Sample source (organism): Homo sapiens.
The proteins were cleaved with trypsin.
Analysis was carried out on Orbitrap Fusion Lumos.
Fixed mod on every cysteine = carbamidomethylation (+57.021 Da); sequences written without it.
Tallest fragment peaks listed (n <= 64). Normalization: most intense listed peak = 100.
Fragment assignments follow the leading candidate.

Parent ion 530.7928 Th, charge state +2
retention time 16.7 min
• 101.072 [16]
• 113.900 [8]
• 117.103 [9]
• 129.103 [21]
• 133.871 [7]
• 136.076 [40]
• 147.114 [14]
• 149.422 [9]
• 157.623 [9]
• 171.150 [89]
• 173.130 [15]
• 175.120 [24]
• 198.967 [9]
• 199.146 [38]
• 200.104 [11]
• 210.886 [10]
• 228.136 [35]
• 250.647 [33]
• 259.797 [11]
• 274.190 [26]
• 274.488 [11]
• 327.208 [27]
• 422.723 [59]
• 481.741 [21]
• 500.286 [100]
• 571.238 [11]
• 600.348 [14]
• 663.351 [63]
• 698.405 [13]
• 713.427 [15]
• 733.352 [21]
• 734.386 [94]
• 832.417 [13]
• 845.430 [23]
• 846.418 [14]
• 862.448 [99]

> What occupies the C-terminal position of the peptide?
The residue is arginine (R).

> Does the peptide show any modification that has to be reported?
No reportable modification.

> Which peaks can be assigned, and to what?
y_1 +R 175.120
y_2 +V 274.190
y_4 +PE 500.286
y_4²⁺ 250.647
y_5 +Y 663.351
y_6 +A 734.386
y_7 +Q 862.448
b_2 +VV 199.146
b_3 +Q 327.208
y_7-H2O²⁺ 422.723
a_2 171.150
internal QA 200.104
internal VQ 228.136
imm(Q) 101.072
imm(Y) 136.076

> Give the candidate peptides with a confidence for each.
VVQAYPEVR - 99%

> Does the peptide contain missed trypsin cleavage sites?
It has none.

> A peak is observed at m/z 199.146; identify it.
The ion b_2 accounts for m/z 199.146: the first 2 residues (VV), charge 1+.

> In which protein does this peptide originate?
ATP-dependent RNA helicase A (DHX9, Q08211), residues 530 to 538.

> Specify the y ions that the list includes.
y1, y2, y4, y5, y6 and y7.